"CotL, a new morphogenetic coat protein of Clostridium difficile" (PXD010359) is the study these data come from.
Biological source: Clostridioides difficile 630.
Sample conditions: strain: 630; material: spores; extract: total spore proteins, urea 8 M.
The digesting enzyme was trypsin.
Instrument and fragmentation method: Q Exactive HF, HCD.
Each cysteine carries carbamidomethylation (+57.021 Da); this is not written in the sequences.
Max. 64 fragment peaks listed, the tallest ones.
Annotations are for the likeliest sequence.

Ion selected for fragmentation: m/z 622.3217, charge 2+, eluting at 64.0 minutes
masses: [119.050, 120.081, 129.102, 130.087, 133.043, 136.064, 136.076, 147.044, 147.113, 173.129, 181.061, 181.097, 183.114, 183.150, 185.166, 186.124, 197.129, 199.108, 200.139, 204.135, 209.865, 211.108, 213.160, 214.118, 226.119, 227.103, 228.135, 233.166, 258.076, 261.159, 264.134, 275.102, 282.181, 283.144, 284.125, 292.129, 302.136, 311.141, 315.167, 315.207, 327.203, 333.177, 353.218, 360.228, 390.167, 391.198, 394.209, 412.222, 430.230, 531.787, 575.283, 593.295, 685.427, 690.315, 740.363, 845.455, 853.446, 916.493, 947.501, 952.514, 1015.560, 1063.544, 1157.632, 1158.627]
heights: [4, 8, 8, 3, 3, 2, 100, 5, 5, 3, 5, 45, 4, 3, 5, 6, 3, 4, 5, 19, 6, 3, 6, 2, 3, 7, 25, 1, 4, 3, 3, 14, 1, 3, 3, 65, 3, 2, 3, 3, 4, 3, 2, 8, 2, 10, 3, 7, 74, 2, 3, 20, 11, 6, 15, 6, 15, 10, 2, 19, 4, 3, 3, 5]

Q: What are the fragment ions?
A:
120.081  imm F
129.102  y1-H2O
130.087  y1-NH3
136.076  imm Y
147.113  y1
185.166  int(VI-CO)
186.124  y2-H2O
199.108  int(PE-CO)
204.135  y2
213.160  int(VI)
227.103  int(PE)
233.166  int(IF-CO)
261.159  int(IF)
264.134  a2
275.102  b2-NH3
283.144  int(FY-CO)
284.125  int(PEG)
292.129  b2
311.141  int(FY)
315.167  y3-H2O
333.177  y3
360.228  int(VIF)
390.167  int(YPE)
391.198  b3
412.222  y4-H2O
430.230  y4
531.787  y9-H2O++
575.283  y5-H2O
593.295  y5
740.363  y6
853.446  y7
952.514  y8
1063.544  y9-NH3

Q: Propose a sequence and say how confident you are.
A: YQVIFYPEGK (high)
Likely interfering peptide: INVACPQSLLK/2 at m/z 621.85, with b2 228.135, b3 327.203, y6 685.427, y7 845.455, y8 916.493, y9 1015.560